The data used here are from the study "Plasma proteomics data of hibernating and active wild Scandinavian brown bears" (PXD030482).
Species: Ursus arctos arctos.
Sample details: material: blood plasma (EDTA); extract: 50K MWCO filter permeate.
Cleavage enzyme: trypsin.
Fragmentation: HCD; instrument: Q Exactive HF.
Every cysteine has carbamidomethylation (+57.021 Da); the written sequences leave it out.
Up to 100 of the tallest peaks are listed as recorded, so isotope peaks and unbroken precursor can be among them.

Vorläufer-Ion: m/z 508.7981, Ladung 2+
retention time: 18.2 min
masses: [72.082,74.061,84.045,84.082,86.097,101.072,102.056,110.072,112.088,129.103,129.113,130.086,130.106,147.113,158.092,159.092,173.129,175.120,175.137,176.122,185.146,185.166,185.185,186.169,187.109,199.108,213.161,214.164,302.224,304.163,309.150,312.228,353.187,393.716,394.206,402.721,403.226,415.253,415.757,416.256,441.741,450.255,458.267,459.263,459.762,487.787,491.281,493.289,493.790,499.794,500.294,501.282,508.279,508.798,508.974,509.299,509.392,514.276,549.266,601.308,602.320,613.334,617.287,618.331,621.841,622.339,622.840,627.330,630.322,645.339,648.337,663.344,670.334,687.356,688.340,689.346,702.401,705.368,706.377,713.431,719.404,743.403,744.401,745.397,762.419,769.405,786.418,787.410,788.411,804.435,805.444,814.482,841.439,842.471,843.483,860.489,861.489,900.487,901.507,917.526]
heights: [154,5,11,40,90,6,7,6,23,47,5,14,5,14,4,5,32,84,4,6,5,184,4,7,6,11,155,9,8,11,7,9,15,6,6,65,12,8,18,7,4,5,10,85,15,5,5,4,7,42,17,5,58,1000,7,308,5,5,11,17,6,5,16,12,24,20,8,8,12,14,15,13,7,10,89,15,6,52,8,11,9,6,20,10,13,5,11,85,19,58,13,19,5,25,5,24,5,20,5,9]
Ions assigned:
508.798	precursor^2+
509.299	precursor^2+ M+1
185.166	a2
213.161	b2
72.082	V immonium
86.097	L/I immonium
688.340	y6-NH3
787.410	y7-NH3
459.263	y8^2+
175.120	y1
402.721	y7^2+
804.435	y7
705.368	y6
499.794	precursor-H2O^2+
842.471	b8
112.088	R-NH3 immonium
900.487	y8-NH3
814.482	a8
788.411	y7-NH3 M+1
601.308	y5-NH3
500.294	precursor-H2O^2+ M+1
459.762	y8^2+ M+1
689.346	y6-NH3 M+1
353.187	y6^2+
805.444	y7 M+1
618.331	y5
403.226	y7^2+ M+1
304.163	y2
786.418	y7-H2O
84.045	E-H2O immonium
713.431	b7
687.356	y6-H2O
214.164	b2 M+1
312.228	b3
917.526	y8
706.377	y6 M+1
102.056	E immonium
186.169	a2 M+1
187.109	int. VS
176.122	y1 M+1
393.716	y7-H2O^2+
394.206	y7-NH3^2+
129.113	R immonium
450.255	y8-H2O^2+
514.276	y4-NH3
158.092	y1-NH3
Likeliest peptide: VLVSSARER (confidence 99%)
Modified residues: none
Calculated monoisotopic mass: 1015.5774 Da
Intensity explained: 82%
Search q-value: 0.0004
Residues whose order the peaks leave open: S5-R7